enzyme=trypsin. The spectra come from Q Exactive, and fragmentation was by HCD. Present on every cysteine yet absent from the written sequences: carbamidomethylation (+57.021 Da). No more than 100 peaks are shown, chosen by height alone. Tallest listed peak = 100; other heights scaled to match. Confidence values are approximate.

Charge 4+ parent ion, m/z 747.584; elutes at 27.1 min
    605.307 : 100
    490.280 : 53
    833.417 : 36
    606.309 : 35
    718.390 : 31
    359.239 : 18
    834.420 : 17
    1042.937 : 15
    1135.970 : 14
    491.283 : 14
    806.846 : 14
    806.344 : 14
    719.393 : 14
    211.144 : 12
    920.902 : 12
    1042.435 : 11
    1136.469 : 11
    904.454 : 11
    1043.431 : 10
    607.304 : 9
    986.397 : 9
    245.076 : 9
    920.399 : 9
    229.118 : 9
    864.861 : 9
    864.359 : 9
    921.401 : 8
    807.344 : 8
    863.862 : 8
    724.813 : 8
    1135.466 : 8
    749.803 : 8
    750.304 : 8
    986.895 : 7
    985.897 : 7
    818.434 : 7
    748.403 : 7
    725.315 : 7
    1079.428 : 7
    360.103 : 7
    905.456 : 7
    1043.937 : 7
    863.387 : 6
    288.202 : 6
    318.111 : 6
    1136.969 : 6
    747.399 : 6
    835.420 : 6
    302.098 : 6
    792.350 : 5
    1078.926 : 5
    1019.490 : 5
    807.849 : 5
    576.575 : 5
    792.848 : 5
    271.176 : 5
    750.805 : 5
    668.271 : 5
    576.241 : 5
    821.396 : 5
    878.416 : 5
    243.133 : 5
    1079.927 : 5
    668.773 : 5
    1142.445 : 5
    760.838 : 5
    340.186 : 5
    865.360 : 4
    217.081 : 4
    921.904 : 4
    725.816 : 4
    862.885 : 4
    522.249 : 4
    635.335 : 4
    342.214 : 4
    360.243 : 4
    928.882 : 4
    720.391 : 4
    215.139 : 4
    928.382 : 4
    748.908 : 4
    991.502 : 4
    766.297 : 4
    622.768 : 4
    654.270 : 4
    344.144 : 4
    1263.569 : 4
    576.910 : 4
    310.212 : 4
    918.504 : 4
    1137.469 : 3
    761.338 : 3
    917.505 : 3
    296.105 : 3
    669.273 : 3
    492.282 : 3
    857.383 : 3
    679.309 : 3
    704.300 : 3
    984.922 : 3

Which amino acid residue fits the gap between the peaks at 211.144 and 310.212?
It works out to 99.068, which fits valine (V) (residue mass 99.068).

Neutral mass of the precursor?
2986.307 Da, from (m/z − 1.00728) × 4.

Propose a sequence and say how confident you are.
IPVMGHADGICHCYIDEDADIDMAIR, very strong

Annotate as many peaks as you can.
211.14 -> b2, 217.08 -> int(DE-CO), 229.12 -> int(ID), 245.08 -> int(DE), 271.18 -> y2-NH3, 288.20 -> y2, 302.10 -> int(DAD), 310.21 -> b3, 318.11 -> int(DMA), 342.21 -> y3-NH3, 344.14 -> int(DID), 359.24 -> y3, 360.10 -> int(DED), 360.24 -> y3 isotope, 490.28 -> y4, 491.28 -> y4 isotope, 492.28 -> y4 2nd isotope, 522.25 -> int(PVMGH), 605.31 -> y5, 606.31 -> y5 isotope, 635.34 -> b6, 718.39 -> y6, 719.39 -> y6 isotope, 720.39 -> y6 2nd isotope, 724.81 -> b13++, 725.32 -> b13++ isotope, 725.82 -> b13++ 2nd isotope, 806.34 -> b14++, 806.85 -> b14++ isotope, 807.34 -> b14++ 2nd isotope, 807.85 -> b14++ 3rd isotope, 821.40 -> b8, 833.42 -> y7, 834.42 -> y7 isotope, 835.42 -> y7 2nd isotope, 862.89 -> b15++, 863.39 -> b15++ isotope, 878.42 -> b9, 904.45 -> y8, 905.46 -> y8 isotope, 920.40 -> b16++, 920.90 -> b16++ isotope, 921.40 -> b16++ 2nd isotope, 921.90 -> b16++ 3rd isotope, 984.92 -> b17++, 991.50 -> b10, 1042.44 -> b18++, 1042.94 -> b18++ isotope, 1043.43 -> b18++ 2nd isotope, 1043.94 -> b18++ 3rd isotope, 1135.47 -> b20++, 1135.97 -> b20++ isotope, 1136.47 -> b20++ 2nd isotope, 1136.97 -> b20++ 3rd isotope

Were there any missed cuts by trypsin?
None.